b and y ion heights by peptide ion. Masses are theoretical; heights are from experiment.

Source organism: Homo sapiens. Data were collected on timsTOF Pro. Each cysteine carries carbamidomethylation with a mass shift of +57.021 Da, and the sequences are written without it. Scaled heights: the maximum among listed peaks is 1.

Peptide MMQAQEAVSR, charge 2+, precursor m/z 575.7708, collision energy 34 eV
361.219[0.64] <y3>
391.147[0.35] <b3>
432.257[0.62] <y4>
561.299[0.43] <y5>
689.358[0.50] <y6>
760.395[1.00] <y7>
888.453[0.31] <y8>
1019.494[0.06] <y9>

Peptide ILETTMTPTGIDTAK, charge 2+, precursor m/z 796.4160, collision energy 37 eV
227.175[0.54] <b2>
356.218[0.54] <b3>
434.225[0.53] <y4>
457.266[0.70] <b4>
604.330[0.70] <y6>
689.354[0.21] <b6>
705.378[0.53] <y7>
802.430[1.00] <y8>
903.478[0.57] <y9>
1034.519[0.35] <y10>
1135.566[0.32] <y11>
1236.614[0.38] <y12>
1365.657[0.23] <y13>

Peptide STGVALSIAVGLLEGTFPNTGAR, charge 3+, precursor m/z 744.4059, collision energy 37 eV
345.177[0.30] <b4>
416.214[0.12] <b5>
518.268[0.22] <y5>
529.298[0.21] <b6>
615.321[1.00] <y6>
616.330[0.22] <b7>
638.338[0.28] <y12(2+)>
729.414[0.17] <b8>
762.389[0.48] <y7>
800.451[0.07] <b9>
863.437[0.21] <y8>
899.520[0.11] <b10>
920.458[0.49] <y9>
956.541[0.10] <b11>
1049.501[0.14] <y10>
1069.625[0.11] <b12>
1162.585[0.13] <y11>
1332.691[0.06] <y13>

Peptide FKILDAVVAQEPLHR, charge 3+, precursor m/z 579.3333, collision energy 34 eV
276.171[0.57] <b2>
312.178[0.60] <y2>
389.255[0.70] <b3>
425.262[0.32] <y3>
522.315[1.00] <y4>
524.799[0.58] <y9(2+)>
617.366[0.39] <b5>
651.357[0.61] <y5>
674.373[0.50] <y12(2+)>
688.403[0.44] <b6>
730.915[0.97] <y13(2+)>
779.416[0.65] <y6>
781.440[0.08] <b14(2+)>
787.471[0.55] <b7>
850.453[0.09] <y7>
886.540[0.43] <b8>
949.521[0.12] <y8>
1119.627[0.50] <y10>

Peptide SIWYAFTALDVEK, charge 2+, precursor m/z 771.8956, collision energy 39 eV
387.203[0.58] <b3>
490.251[0.71] <y4>
550.266[0.66] <b4>
603.335[0.78] <y5>
674.372[0.37] <y6>
775.420[0.38] <y7>
869.419[0.79] <b7>
922.488[0.69] <y8>
993.525[1.00] <y9>
1156.589[0.38] <y10>
1396.678[0.08] <b12>

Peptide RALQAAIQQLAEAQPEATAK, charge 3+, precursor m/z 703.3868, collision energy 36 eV
270.666[1.00] <b5(2+)>
362.727[0.54] <b7(2+)>
390.235[0.49] <y4>
469.288[0.56] <b4>
490.785[0.73] <b9(2+)>
519.277[0.25] <y5>
540.325[0.94] <b5>
547.327[0.84] <b10(2+)>
582.846[0.72] <b11(2+)>
611.362[0.54] <b6>
616.330[0.91] <y6>
628.828[0.41] <y12(2+)>
724.446[0.31] <b7>
744.389[0.40] <y7>
815.426[0.54] <y8>
852.505[0.70] <b8>
944.468[0.16] <y9>
980.564[0.06] <b9>
1015.505[0.23] <y10>
1093.648[0.22] <b10>
1128.589[0.49] <y11>
1256.648[0.27] <y12>
1293.727[0.21] <b12>
1384.707[0.44] <y13>
1492.823[0.28] <b14>

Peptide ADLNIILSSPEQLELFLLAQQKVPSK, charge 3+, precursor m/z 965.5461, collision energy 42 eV
300.155[0.49] <b3>
331.198[0.68] <y3>
414.198[1.00] <b4>
430.266[0.64] <y4>
527.282[0.57] <b5>
556.345[0.45] <y10(2+)>
640.366[0.62] <b6>
686.420[0.36] <y6>
753.451[0.61] <b7>
840.483[0.24] <b8>
885.515[0.33] <y8>
984.562[0.05] <y17(2+)>
998.599[0.19] <y9>
1028.078[0.57] <y18(2+)>
1071.594[0.39] <y19(2+)>
1128.136[0.56] <y20(2+)>
1184.678[0.50] <y21(2+)>
1298.241[0.39] <y23(2+)>
1500.878[0.06] <y13>

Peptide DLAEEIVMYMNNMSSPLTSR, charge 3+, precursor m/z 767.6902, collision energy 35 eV
229.118[0.33] <b2>
363.199[0.31] <y3>
429.198[0.37] <b4>
476.283[0.51] <y4>
558.241[0.30] <b5>
573.336[1.00] <y5>
660.367[0.25] <y6>
671.325[0.39] <b6>
747.400[0.60] <y7>
766.339[0.51] <y13(2+)>
770.393[0.57] <b7>
878.440[0.12] <y8>
901.434[0.32] <b8>
992.483[0.40] <y9>
1064.497[0.42] <b9>
1106.526[0.31] <y10>
1195.537[0.26] <b10>

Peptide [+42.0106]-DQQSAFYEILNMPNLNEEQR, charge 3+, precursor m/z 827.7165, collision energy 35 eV
303.178[0.25] <y2>
432.220[0.34] <y3>
500.246[1.00] <y8(2+)>
561.263[0.28] <y4>
565.767[0.26] <y9(2+)>
572.231[0.32] <b5>
675.306[0.36] <y5>
679.330[0.31] <y11(2+)>
719.299[0.33] <b6>
882.363[0.29] <b7>
902.433[0.20] <y7>
999.485[0.54] <y8>
1011.405[0.38] <b8>
1098.523[0.20] <y18(2+)>
1124.490[0.16] <b9>
1130.526[0.28] <y9>
1237.573[0.18] <b10>
1244.569[0.18] <y10>
1351.616[0.15] <b11>

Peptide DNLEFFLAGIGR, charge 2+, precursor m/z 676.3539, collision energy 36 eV
230.077[0.48] <b2>
343.161[0.46] <b3>
345.224[0.22] <y3>
402.246[0.48] <y4>
472.204[0.68] <b4>
473.283[0.25] <y5>
586.367[0.60] <y6>
619.272[0.41] <b5>
733.436[0.98] <y7>
766.341[0.13] <b6>
879.425[0.27] <b7>
880.504[1.00] <y8>
950.462[0.18] <b8>
1007.483[0.17] <b9>
1009.547[0.86] <y9>
1122.631[0.17] <y10>

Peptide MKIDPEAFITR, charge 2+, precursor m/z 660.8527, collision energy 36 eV
260.143[0.91] <b2>
373.227[0.76] <b3>
607.356[0.37] <y5>
833.452[1.00] <y7>
948.479[0.76] <y8>
1061.563[0.80] <y9>

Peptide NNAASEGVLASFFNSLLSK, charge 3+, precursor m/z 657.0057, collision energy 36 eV
300.130[0.08] <b3>
371.167[1.00] <b4>
557.301[0.76] <y10(2+)>
587.242[0.69] <b6>
644.263[0.40] <b7>
661.388[0.59] <y6>
743.332[0.40] <b8>
808.456[0.16] <y7>
955.525[0.42] <y8>
1014.485[0.38] <b11>
1042.557[0.33] <y9>
1113.594[0.36] <y10>